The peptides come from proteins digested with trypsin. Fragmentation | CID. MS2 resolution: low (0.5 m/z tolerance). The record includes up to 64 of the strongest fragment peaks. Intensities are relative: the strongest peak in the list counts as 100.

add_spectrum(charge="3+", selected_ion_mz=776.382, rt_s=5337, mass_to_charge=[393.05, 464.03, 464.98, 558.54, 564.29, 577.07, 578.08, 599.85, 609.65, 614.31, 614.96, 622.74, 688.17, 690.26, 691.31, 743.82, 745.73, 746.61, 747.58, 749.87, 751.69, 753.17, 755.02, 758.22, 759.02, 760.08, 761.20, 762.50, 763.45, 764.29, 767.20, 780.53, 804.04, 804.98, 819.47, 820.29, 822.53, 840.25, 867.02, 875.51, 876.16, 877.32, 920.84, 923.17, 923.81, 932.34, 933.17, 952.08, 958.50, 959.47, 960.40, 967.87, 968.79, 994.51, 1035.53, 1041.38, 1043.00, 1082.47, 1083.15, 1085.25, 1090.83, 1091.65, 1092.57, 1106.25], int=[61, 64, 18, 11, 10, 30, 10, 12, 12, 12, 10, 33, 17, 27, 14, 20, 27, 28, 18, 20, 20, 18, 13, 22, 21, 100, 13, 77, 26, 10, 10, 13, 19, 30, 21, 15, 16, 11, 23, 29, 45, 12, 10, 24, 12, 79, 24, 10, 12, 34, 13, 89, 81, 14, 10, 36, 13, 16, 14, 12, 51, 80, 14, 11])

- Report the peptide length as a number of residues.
  A total of 20 residues.

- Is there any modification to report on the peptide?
  Yes, it has oxidation on M18.

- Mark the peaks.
  - 393.05: y3
- 464.03: y4
- 577.07: y5
- 690.26: y6
- 762.50: y13^2
- 920.84: y16^2
- 622.74: b11^2
- 688.17: b12^2
- 745.73: b13^2
- 876.16: b15^2
- 932.34: b16^2
- 967.87: b17^2
- 1041.38: b18^2
- 1090.83: b19^2
- 819.47: b14^2 or y7-18
- 464.98: y4 isotope
- 578.08: y5 isotope
- 691.31: y6 isotope

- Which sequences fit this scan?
  KQDDGPYPTELMDFLIAM[Oxidation]VK (99%)

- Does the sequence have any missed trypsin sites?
  Missed sites: 1, after K1.

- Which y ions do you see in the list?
  y3, y4, y5, y6, y13 and y16.

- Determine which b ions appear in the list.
  b11, b12, b13, b15, b16, b17, b18 and b19.

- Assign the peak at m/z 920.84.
  The peak at m/z 920.84 is assigned to y16^2, which represents the last 16 residues (GPYPTELMDFLIAMVK), charge 2+.